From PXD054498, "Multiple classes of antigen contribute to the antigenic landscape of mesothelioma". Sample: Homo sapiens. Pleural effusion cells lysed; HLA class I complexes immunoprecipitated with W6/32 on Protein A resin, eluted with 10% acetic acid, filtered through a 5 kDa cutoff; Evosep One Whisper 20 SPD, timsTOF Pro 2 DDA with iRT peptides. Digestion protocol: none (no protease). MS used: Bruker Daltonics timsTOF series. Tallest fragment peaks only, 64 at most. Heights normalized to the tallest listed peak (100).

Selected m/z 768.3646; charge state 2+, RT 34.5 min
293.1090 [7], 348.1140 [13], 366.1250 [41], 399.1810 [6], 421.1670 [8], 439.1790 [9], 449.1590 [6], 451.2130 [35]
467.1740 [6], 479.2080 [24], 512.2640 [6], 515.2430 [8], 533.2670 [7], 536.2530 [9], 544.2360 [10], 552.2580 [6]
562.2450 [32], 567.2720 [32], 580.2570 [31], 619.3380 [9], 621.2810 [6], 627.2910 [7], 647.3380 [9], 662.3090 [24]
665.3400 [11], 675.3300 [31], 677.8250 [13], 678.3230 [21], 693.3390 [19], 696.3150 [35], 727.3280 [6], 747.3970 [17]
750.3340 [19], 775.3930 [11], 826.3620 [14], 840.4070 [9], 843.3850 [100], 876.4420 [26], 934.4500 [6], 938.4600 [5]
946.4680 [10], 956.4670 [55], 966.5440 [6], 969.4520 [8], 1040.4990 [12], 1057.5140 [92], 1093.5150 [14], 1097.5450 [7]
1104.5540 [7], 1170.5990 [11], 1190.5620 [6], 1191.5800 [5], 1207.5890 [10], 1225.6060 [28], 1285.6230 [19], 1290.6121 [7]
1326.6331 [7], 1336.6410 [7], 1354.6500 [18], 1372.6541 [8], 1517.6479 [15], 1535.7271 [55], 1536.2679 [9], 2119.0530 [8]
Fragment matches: 293.1090: y2-H2O+; 348.1140: b3-H2O+; 366.1250: b3+; 421.1670: y3-H2O+; 439.1790: y3+; 451.2130: a4+; 479.2080: b4+; 515.2430: internal-EKQE; 533.2670: internal-FEKQ; 552.2580: a5+; 562.2450: b5-H2O+; 567.2720: y4+; 580.2570: b5+; 665.3400: a6+; 675.3300: b6-H2O+; 677.8250: b11++; 678.3230: b11++ M+1; 693.3390: b6+; 696.3150: y5+; 826.3620: y6-NH3+; 840.4070: b7+; 843.3850: y6+; 938.4600: y7-H2O+; 956.4670: y7+; 969.4520: b8+; 1057.5140: y8+; 1097.5450: b9+; 1170.5990: y9+; 1207.5890: b10-H2O+; 1225.6060: b10+; 1285.6230: y10+; 1326.6331: a11+; 1336.6410: b11-H2O+; 1354.6500: b11+; 1372.6541: y11+; 1535.7271: p+
Sequence: YSDITIFEKQEY
How sure: 99%
Elemental formula: C71H102N14O24
Calculated monoisotopic mass: 1534.7191 Da
Precursor mass error: -2.9 ppm
Explained intensity: 75%
Backbone bonds with an ion: 11 of 11
Protein: Dihydropyrimidine dehydrogenase [NADP(+)] (DPYD, Q12882)
Observed mass: 1534.715 Da
Order not fixed by the main ion series: none